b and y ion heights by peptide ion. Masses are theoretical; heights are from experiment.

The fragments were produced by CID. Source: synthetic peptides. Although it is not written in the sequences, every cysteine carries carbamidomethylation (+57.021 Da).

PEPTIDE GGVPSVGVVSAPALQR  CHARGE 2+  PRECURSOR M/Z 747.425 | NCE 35
214.119 1 b3
303.178 1 y2
311.171 1 b4
398.203 1 b5
416.262 1 y3
470.782 1 y9++
487.299 1 y4
497.272 8 b6
499.293 1 y10++
548.827 1 y11++
554.293 2 b7
584.352 32 y5
592.343 1 y12++
640.870 100 y13++
653.362 12 b8
655.389 18 y6
690.404 3 y14++
718.915 1 y15++
742.421 11 y7
752.430 1 b9
839.462 12 b10
841.489 28 y8
910.499 16 b11
940.557 5 y9
997.579 31 y10
1007.552 1 b12
1078.589 1 b13
1096.647 3 y11
1183.679 1 y12
1191.673 1 b14
1280.732 2 y13
1319.732 1 b15

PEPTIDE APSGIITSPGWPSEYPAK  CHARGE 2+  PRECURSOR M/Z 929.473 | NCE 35
313.151 1 b4
315.203 7 y3
426.235 8 b5
478.266 9 y4
517.751 1 y9++
539.319 13 b6
566.277 1 y10++
607.309 1 y5
609.793 1 y11++
640.366 7 b7
660.317 1 y12++
694.341 1 y6
716.859 1 y13++
727.398 17 b8
773.401 3 y14++
791.393 64 y7
801.912 1 y15++
824.451 1 b9
845.428 1 y16++
881.473 2 b10
893.954 6 y17++
977.473 4 y8
1034.494 6 y9
1067.552 29 b11
1131.547 100 y10
1164.605 1 b12
1218.579 37 y11
1251.637 1 b13
1319.627 49 y12
1380.679 9 b14
1432.711 29 y13
1543.743 11 b15
1545.795 2 y14
1602.816 1 y15
1640.796 1 b16
1689.848 2 y16
1711.833 1 b17

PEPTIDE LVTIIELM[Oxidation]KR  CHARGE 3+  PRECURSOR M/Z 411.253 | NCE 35
152.111 1 y2++
175.119 1 y1
213.160 8 b2
225.628 1 y3++
282.170 1 y4++
303.214 1 y2
314.207 1 b3
346.692 1 y5++
403.234 1 y6++
427.292 1 b4
450.249 1 y3
459.776 4 y7++
510.300 100 y8++
529.320 1 b9++
559.834 3 y9++
563.333 1 y4
669.418 1 b6
692.376 1 y5
805.460 1 y6
918.544 1 y7

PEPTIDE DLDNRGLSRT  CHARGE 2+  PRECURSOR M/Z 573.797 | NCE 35
229.118 1 b2
276.167 1 y2
344.145 1 b3
345.206 1 y6++
363.199 2 y3
402.228 100 y7++
436.217 1 b8++
458.188 1 b4
459.741 6 y8++
476.283 1 y4
514.268 14 b9++
516.283 65 y9++
533.304 8 y5
614.289 2 b5
671.311 1 b6
689.405 1 y6
784.395 3 b7
803.448 1 y7
871.427 2 b8
918.475 1 y8
1027.528 1 b9

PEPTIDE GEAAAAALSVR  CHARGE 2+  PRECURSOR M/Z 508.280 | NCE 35
175.119 8 y1
187.071 11 b2
258.108 23 b3
273.174 1 y5++
274.187 43 y2
329.146 25 b4
344.211 1 y7++
361.219 100 y3
379.730 1 y8++
400.183 43 b5
415.248 15 y9++
471.220 55 b6
474.303 66 y4
542.257 50 b7
545.341 80 y5
616.378 84 y6
655.341 87 b8
687.415 63 y7
742.373 43 b9
758.452 25 y8
829.489 21 y9
841.441 6 b10

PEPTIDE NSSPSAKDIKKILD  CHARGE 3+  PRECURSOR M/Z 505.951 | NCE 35
202.082 11 b2
244.658 1 y4++
247.129 4 y2
289.114 2 b3
360.213 4 y3
365.247 64 y6++
386.167 1 b4
394.183 5 b8++
422.761 4 y7++
450.725 16 b9++
473.199 5 b5
488.308 91 y4
544.236 1 b6
565.843 2 y10++
578.820 4 b11++
614.369 96 y11++
616.403 6 y5
635.362 9 b12++
657.885 100 y12++
691.904 12 b13++
701.401 35 y13++
729.487 8 y6
787.358 18 b8
844.514 2 y7
900.442 1 b9

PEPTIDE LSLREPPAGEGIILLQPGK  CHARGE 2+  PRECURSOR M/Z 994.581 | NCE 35
301.187 19 y3
314.207 3 b3
429.246 3 y4
461.261 6 b9++
470.309 6 b4
534.327 7 y10++
542.330 10 y5
554.293 8 b11++
598.356 7 y12++
599.351 19 b5
610.835 12 b12++
655.414 9 y6
667.377 23 b13++
695.409 8 y14++
696.404 9 b6
723.919 31 b14++
759.930 14 y15++
768.498 13 y7
780.461 27 b15++
793.457 9 b7
844.491 31 b16++
864.494 43 b8
881.582 18 y8
894.523 13 y17++
921.515 52 b9
921.528 52 b18++
938.039 37 y18++
938.603 43 y9
1050.558 19 b10
1067.646 16 y10
1107.579 13 b11
1124.667 12 y11
1195.704 20 y12
1220.663 27 b12
1292.757 4 y13
1333.747 38 b13
1389.810 28 y14
1446.832 29 b14
1518.853 7 y15
1559.916 42 b15
1674.954 2 y16
1687.974 100 b16
1785.027 2 b17
1842.048 7 b18

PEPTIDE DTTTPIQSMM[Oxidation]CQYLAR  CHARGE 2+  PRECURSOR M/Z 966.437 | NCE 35
318.130 1 b3
359.240 9 y3
419.177 3 b4
516.230 2 b5
522.303 8 y4
588.254 2 y9++
629.314 5 b6
650.362 8 y5
652.283 7 y10++
708.825 4 y11++
757.352 100 y12++
757.373 100 b7
807.875 38 y13++
810.393 22 y6
844.405 12 b8
858.399 19 y14++
908.923 12 y15++
957.428 68 y7
975.445 2 b9
1088.469 11 y8
1122.481 3 b10
1175.501 38 y9
1282.511 3 b11
1303.559 26 y10
1410.570 4 b12
1416.643 3 y11
1513.696 36 y12
1573.633 5 b13
1614.744 1 y13
1686.717 5 b14
1715.791 2 y14
1757.754 6 b15

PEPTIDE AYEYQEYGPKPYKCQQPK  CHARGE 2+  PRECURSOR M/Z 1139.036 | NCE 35
364.150 6 b3
372.224 1 y3
500.283 4 y4
527.214 10 b4
615.277 1 b10++
637.340 1 y10++
655.272 9 b5
660.313 25 y5
663.804 1 b11++
665.850 2 y11++
747.382 19 y12++
784.315 23 b6
788.408 21 y6
809.383 2 b13++
889.398 3 b14++
947.378 17 b7
951.472 3 y7
953.427 7 b15++
957.464 62 y15++
1004.400 22 b8
1017.457 64 b16++
1021.986 13 y16++
1048.524 100 y8
1065.983 17 b17++
1101.452 3 b9
1103.517 19 y17++
1229.547 9 b10
1273.672 47 y10
1326.600 3 b11
1330.694 85 y11
1489.663 14 b12
1493.757 57 y12
1617.758 26 b13
1622.800 24 y13
1750.858 6 y14
1777.789 5 b14
1905.848 24 b15
1913.921 1 y15

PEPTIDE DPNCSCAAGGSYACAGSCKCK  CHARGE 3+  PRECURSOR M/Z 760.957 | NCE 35
213.087 1 b2
298.138 1 y4++
307.143 2 y2
327.130 2 b3
341.654 1 y5++
370.165 1 y6++
405.683 1 y7++
435.238 1 y3
485.699 2 y8++
487.161 6 b4
521.217 3 y9++
574.193 3 b5
595.269 2 y4
602.749 3 y10++
646.265 5 y11++
674.776 7 y12++
682.301 3 y5
703.286 45 y13++
734.223 5 b6
738.805 27 y14++
739.323 23 y6
774.324 25 y15++
805.260 5 b7
810.360 4 y7
854.339 45 y16++
876.297 8 b8
897.855 100 y17++
933.319 1 b9
970.390 8 y8
977.870 76 y18++
987.864 1 b19++
990.340 2 b10
1034.892 35 y19++
1041.427 4 y9
1067.879 1 b20++
1077.372 2 b11
1083.418 1 y20++
1204.491 1 y10
1240.436 1 b12
1291.523 1 y11
1311.473 1 b13
1348.544 1 y12
1405.566 1 y13
1471.504 1 b14
1476.603 1 y14
1542.541 1 b15
1547.640 1 y15
1794.703 1 y17

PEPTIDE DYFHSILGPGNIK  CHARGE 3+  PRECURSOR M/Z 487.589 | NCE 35
147.113 6 y1
216.134 1 y4++
260.197 12 y2
264.661 50 y5++
279.098 10 b2
282.116 1 b4++
293.171 50 y6++
349.713 40 y7++
374.240 15 y3
382.174 21 b6++
406.255 3 y8++
426.166 4 b3
431.261 41 y4
438.716 82 b7++
449.771 14 y9++
467.227 88 b8++
515.753 2 b9++
518.301 4 y10++
528.314 74 y5
544.264 4 b10++
563.225 5 b4
585.336 100 y6
591.835 70 y11++
601.285 7 b11++
650.257 6 b5
657.828 8 b12++
673.367 12 y12++
698.420 40 y7
763.341 41 b6
811.504 1 y8
876.425 22 b7
898.536 1 y9
933.446 12 b8